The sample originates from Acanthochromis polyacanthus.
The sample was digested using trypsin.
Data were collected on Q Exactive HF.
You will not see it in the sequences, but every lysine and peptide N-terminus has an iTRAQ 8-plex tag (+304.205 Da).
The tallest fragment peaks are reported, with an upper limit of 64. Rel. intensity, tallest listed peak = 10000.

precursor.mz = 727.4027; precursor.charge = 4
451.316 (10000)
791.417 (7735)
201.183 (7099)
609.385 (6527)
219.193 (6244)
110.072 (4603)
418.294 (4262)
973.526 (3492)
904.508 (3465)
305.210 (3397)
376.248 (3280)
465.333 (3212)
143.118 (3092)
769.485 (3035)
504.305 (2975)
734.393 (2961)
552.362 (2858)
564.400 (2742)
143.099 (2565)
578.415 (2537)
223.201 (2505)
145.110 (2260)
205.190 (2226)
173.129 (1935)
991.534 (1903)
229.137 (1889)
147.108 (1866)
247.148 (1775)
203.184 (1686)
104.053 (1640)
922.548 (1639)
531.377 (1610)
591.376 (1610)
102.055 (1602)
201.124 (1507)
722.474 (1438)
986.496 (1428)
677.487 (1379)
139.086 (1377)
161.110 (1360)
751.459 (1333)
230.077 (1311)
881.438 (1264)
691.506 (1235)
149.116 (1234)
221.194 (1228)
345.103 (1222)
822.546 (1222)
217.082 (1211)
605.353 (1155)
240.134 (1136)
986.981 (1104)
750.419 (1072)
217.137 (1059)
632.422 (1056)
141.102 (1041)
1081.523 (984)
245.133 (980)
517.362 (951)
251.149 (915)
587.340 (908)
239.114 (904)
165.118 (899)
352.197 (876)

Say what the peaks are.
451.32  y1
552.36  y2
609.39  y3
722.47  y4
922.55  y6
376.25  b1
504.31  b2
605.35  b3
734.39  b4
791.42  b5
904.51  b6
991.53  b7
591.38  y3-H2O
587.34  b3-H2O
973.53  b7-H2O
352.20  int LTH
102.06  imm(E)
110.07  imm(H)
305.21  cleaved tag

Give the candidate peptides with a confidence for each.
AQTEGISISEEALTHLAEIGTK
Assignment confidence: 0.99
Also possible: -

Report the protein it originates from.
RuvB-like helicase (A0A3Q1G437), residues 379 to 400.

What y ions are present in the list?
y1, y2, y3, y4 and y6.

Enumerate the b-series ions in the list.
b1, b2, b3, b4, b5, b6 and b7.

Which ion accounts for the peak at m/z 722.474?
m/z 722.474, ion y4, the last 4 residues (IGTK), charge 1+.